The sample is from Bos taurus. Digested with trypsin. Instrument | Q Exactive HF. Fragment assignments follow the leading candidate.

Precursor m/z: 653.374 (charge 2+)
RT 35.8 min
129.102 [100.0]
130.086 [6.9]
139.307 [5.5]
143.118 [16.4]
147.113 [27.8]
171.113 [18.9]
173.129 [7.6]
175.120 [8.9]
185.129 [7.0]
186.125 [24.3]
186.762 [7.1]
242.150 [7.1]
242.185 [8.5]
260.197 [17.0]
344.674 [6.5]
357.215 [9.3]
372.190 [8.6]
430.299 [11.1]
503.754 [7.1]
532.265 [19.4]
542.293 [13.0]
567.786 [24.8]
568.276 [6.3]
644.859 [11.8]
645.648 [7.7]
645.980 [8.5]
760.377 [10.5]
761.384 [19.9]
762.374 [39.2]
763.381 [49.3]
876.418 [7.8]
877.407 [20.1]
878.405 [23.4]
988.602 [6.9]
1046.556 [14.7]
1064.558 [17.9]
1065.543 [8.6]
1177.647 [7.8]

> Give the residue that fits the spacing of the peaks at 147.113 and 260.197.
Peak-to-peak difference 113.084; matches leucine or isoleucine (L/I), residue mass 113.084.

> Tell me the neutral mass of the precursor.
Taking the proton mass 1.00728 off the m/z and then multiplying by 2 gives 1304.733 Da.

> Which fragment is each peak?
147.113 is y1 +K, 260.197 is y2 +L, 430.299 is y4 +AV, 1064.558 is y9, 1177.647 is y10 +I, 242.185 is b2 +KI, 357.215 is b3 +D, 1046.556 is b9, 129.102 is y1-H2O, 130.086 is y1-NH3, 644.859 is parent-NH3 2+

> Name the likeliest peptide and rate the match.
1) KIDKEFDAVLK: 99%

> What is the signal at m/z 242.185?
m/z 242.185 is assigned as b2, that is, the first 2 residues (KI), charge 1+.

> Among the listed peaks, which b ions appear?
b2, b3 and b9.